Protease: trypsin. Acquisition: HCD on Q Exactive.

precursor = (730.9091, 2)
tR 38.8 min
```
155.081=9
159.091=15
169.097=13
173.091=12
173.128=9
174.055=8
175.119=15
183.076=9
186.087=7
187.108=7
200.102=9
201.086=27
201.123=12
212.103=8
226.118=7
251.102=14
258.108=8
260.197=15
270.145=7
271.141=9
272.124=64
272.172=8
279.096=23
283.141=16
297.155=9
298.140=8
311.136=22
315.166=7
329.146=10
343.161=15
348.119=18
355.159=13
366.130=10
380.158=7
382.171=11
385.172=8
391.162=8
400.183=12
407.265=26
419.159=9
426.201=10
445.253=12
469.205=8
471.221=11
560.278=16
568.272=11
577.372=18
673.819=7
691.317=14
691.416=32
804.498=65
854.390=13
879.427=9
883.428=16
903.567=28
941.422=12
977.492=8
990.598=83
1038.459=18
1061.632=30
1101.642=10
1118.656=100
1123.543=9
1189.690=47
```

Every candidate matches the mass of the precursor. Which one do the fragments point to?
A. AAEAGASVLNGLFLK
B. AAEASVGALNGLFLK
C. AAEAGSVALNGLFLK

A
The b and y ion matches total 14 for A, 9 for B and 11 for C.

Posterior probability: 99%
Ions assigned: 169.097 -> int(SV-H2O) | 173.091 -> int(AE-CO) | 183.076 -> int(AE-H2O) | 187.108 -> int(SV) | 200.102 -> int(AGA) | 201.086 -> int(AE) | 258.108 -> int(EAG) | 260.197 -> y2 | 272.124 -> b3 | 315.166 -> a4 | 329.146 -> int(AEAG) | 343.161 -> b4 | 382.171 -> b5-H2O | 400.183 -> b5 | 407.265 -> y3 | 471.221 -> b6 | 577.372 -> y5 | 691.416 -> y6 | 804.498 -> y7 | 903.567 -> y8 | 990.598 -> y9 | 1061.632 -> y10 | 1118.656 -> y11 | 1189.690 -> y12